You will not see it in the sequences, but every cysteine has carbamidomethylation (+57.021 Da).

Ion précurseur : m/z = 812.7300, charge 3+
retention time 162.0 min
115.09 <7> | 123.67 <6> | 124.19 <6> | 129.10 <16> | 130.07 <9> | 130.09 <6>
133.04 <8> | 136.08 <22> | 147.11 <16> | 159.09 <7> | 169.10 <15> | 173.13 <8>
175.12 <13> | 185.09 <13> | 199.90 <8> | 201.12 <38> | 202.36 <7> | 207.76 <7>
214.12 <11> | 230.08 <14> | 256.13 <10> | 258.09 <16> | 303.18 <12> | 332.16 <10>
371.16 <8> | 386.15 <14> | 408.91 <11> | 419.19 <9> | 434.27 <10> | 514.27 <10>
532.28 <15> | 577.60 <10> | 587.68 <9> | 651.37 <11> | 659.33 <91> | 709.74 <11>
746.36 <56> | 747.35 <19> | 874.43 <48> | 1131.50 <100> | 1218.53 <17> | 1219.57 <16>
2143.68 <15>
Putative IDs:
1) LSPAYSLGSLTGASPCQSPCVQR | 0.90
Modified residues: only the fixed ones
Explained intensity: 69%
Backbone bonds with an ion: 9 of 22
Protein's organism: Homo sapiens
Neutral mass: 2435.168 Da
Order not fixed by the main ion series: L1-S2, P3-Y5, S6-A13, P15-C16, P19-V21
Peak labels:
133.04,immonium C(cam)
136.08,immonium Y
169.10,internal-PA
173.13,a2
175.12,y1
185.09,internal-SP
201.12,b2
256.13,internal-SPA
258.09,internal-PC
303.18,y2
332.16,internal-PAY
386.15,internal-PCQ
419.19,internal-SPAY
514.27,b5-18
532.28,b5
659.33,y5
746.36,y6
874.43,y7
1131.50,y9
1218.53,y10

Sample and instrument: Derived from Homo sapiens. Experimental condition: strain: HEK293T; material: cells; method: Q Exactive, data-dependent MS/MS. Enzymatic digestion was performed using trypsin. Precursor fragmentation: HCD.